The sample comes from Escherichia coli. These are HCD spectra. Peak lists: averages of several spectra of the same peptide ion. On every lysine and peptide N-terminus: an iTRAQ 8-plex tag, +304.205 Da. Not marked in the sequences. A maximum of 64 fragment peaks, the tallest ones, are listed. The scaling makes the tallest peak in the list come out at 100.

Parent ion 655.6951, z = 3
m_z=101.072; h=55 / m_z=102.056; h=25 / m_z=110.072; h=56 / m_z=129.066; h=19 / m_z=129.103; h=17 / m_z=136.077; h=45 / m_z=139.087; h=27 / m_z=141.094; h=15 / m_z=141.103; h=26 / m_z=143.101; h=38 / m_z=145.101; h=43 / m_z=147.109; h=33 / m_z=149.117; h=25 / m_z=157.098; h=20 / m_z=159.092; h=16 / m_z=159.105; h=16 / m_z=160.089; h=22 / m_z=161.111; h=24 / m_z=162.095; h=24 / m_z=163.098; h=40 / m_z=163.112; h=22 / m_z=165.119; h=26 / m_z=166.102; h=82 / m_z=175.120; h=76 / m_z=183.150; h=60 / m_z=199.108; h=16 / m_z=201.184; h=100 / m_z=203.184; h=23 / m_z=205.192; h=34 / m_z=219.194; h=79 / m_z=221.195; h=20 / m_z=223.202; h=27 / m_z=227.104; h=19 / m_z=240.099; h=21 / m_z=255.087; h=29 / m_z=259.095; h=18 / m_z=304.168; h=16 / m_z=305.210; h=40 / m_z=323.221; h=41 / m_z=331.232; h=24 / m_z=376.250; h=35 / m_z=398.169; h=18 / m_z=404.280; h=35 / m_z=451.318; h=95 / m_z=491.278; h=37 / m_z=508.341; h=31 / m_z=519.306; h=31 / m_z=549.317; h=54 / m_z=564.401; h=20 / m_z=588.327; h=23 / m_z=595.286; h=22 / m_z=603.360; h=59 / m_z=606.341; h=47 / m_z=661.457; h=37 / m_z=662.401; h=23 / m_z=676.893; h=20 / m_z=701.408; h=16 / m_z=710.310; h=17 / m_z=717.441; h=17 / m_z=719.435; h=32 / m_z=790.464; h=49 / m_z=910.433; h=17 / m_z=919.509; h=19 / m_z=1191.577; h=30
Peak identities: 101.072 -> imm Q | 102.056 -> imm E | 175.120 -> y1+ | 305.210 -> cleaved tag | 404.280 -> b1+ | 519.306 -> b2+ | 549.317 -> y5+ | 588.327 -> y10++ | 606.341 -> b3+ | 662.401 -> y6+ | 701.408 -> b4-H2O+ | 719.435 -> b4+ | 790.464 -> b5+ | 919.509 -> y8+
Leading candidate: VN[+0.9840]SLAQQEQLGFVAR
ID confidence: 99%
Alternative assignments: none
Modified residues: deamidation on N2
Chemical formula: C79[13C]7H141N24[15N]O27
Intensity explained: 24%
Backbone bonds with an ion: 9 of 14
Residues the ladder does not order: E8-Q9, G11-A14